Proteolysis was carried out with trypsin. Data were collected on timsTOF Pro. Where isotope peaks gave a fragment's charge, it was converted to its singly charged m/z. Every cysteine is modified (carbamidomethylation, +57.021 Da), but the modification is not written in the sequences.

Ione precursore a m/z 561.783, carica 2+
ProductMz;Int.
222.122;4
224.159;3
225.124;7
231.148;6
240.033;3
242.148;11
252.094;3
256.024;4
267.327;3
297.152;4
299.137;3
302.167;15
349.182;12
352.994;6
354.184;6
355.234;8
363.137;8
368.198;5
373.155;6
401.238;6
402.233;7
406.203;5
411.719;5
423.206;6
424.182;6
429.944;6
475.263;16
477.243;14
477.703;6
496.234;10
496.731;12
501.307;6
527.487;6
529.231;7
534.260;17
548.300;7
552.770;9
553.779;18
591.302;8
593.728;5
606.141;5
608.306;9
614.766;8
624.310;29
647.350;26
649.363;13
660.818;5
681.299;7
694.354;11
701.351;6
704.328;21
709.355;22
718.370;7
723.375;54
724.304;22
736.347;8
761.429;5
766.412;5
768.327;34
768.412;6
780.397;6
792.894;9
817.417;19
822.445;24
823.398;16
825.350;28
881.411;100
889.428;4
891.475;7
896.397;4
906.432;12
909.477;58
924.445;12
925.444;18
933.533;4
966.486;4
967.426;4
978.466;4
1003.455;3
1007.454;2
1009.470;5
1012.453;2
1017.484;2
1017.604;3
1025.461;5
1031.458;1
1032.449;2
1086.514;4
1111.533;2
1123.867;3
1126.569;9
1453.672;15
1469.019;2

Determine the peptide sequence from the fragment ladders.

The precursor m/z of 561.783 at charge 2+ translates to a neutral mass of 1121.551 Da.

Series: y; read from: C-terminus; start: water plus a proton (19.018):
y? 349.182: +330.164 = residues not identified by this step
y? 406.203: +57.021 = G
y? 534.260: +128.057 = Q
y? 681.299: +147.039 = M(+15.99)
y? 768.327: +87.028 = S
y? 881.411: +113.084 = L/I
y? 1009.470: +128.059 = Q
From the last y ion to the whole peptide (MH+): 113.09 = L/I

b ions in order from the N-terminus, measured from a proton (1.007):
b2 242.148: +241.141 = a gap that may be L/I + Q (this step gives no order)
b3 355.234: +113.086 = L/I

Sequence with mass gaps: LQLSM[Oxidation]QG(330.164 Da). Read L as L or I.

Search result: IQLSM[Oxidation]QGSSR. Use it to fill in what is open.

SSR weighs 330.165, for the gap of 330.164.
Total: 1121.550 Da calculated, 1121.551 Da from the precursor.

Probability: 99%
Annotation: 225.124 -> b2-NH3 | 242.148 -> b2 | 349.182 -> y3 | 355.234 -> b3 | 406.203 -> y4 | 496.234 -> y9-H2O++ | 534.260 -> y5 | 552.770 -> prec-H2O++ | 681.299 -> y6 | 704.328 -> y7-CH4SO | 768.327 -> y7 | 817.417 -> y8-CH4SO | 881.411 -> y8 | 1009.470 -> y9